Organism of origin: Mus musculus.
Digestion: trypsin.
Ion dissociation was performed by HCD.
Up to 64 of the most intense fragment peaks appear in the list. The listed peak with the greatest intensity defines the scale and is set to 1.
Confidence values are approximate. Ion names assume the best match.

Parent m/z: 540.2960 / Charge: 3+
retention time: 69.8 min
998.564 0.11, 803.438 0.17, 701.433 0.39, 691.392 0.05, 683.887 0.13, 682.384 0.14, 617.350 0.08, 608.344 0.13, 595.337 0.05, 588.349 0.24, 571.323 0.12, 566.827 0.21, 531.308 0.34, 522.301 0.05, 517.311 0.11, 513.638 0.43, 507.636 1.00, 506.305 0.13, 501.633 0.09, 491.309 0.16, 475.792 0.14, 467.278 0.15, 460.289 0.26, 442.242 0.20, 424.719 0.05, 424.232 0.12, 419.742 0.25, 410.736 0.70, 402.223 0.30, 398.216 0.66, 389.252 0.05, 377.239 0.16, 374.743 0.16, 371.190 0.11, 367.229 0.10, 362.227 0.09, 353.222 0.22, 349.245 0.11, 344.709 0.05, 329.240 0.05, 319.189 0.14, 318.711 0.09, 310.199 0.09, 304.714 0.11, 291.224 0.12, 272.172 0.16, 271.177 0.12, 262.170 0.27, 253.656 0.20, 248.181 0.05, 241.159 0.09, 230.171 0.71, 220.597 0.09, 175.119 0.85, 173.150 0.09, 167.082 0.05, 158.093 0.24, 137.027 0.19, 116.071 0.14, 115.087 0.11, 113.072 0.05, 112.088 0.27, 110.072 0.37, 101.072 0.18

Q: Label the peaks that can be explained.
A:
* 101.072 = immonium Q
* 110.072 = immonium H
* 112.088 = immonium R-17
* 158.093 = y1-17
* 175.119 = y1
* 230.171 = cleaved tag
* 253.656 = b2-17^2
* 262.170 = b2^2
* 271.177 = y2-17
* 310.199 = b3-17^2
* 318.711 = b3^2
* 353.222 = b4-98^2
* 367.229 = b1
* 389.252 = y3
* 410.736 = b5-98^2
* 460.289 = y4
* 467.278 = b6-98^2
* 506.305 = b2-17
* 507.636 = prec-98^3
* 531.308 = b7-98^2
* 566.827 = b8-98^2
* 571.323 = y5-17
* 588.349 = y5
* 617.350 = b9-98^2
* 701.433 = y6
* 998.564 = y9-98

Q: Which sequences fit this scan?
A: [+229.1629]-HRLS[+79.9663]DLQATLR
Confidence: 99%

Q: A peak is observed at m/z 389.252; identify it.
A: At m/z 389.252: y3, corresponding to the last 3 residues (TLR), charge 1+.

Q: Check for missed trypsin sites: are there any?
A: 1: after R2.

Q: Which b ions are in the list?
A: b1, b2 and b3.

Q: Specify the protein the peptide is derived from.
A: NCK-interacting protein with SH3 domain (Nckipsd, Q9ESJ4), residues 670 to 680.